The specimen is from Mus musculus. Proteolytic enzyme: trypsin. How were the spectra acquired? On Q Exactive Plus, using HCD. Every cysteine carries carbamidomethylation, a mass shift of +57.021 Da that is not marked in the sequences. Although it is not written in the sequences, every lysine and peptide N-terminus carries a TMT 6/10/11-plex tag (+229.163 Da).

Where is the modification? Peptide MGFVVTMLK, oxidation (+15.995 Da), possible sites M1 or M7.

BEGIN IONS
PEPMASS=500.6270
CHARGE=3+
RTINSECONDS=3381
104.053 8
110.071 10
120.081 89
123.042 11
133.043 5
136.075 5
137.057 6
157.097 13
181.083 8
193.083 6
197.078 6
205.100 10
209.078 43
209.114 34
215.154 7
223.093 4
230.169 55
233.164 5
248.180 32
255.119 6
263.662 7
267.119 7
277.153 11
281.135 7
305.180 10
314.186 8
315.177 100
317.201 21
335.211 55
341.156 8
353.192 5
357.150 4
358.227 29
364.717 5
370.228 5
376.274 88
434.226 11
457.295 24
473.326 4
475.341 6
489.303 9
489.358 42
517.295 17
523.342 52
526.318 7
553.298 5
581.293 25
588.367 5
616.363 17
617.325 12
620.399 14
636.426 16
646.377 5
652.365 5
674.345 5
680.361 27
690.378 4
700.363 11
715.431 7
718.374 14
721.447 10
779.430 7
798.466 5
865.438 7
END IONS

Fits M1, not M7: b3 at 581.293, y3 at 620.399 and b4 at 680.361. Position of the modification: M1. Written out: M[Oxidation]GFVVTMLK.

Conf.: very high
Peak labels: 376.27 is y1, 489.36 is y2, 620.40 is y3, 721.45 is y4, 434.23 is b2, 581.29 is b3, 680.36 is b4, 779.43 is b5, 370.23 is b2-CH4SO, 517.30 is b3-CH4SO, 616.36 is b4-CH4SO, 715.43 is b5-CH4SO, 553.30 is a3, 652.37 is a4, 104.05 is M immonium, 120.08 is F immonium, 230.17 is intact tag